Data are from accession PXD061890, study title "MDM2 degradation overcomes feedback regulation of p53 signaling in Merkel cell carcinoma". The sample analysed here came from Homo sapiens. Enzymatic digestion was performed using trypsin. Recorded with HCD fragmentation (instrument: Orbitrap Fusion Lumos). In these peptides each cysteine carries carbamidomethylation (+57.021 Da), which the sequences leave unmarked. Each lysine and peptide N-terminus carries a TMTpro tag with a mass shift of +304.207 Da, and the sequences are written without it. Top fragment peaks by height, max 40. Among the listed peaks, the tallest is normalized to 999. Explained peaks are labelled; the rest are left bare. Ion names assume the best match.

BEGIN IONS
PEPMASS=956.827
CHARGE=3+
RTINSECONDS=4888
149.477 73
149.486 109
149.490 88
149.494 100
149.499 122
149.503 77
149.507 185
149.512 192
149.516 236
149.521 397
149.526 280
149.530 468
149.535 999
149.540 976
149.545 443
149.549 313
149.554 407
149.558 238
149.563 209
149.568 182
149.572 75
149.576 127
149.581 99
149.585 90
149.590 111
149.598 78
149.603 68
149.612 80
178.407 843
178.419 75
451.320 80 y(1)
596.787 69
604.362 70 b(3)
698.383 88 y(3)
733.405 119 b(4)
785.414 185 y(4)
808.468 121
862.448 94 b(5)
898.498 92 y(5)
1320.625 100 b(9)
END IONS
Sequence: VEAEENDTQILFNYLSSCK (90%)
Mods: only the fixed ones
Molecular formula: C113[13C]14H200N26[15N]4O42S
Intensity explained: 9%
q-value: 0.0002
Source protein: Asparagine synthetase domain-containing protein 1 (ASNSD1, Q9NWL6)
Organism: Homo sapiens
Order not fixed by the main ion series: V1-A3, N6-Q9, I10-Y14, S17-C18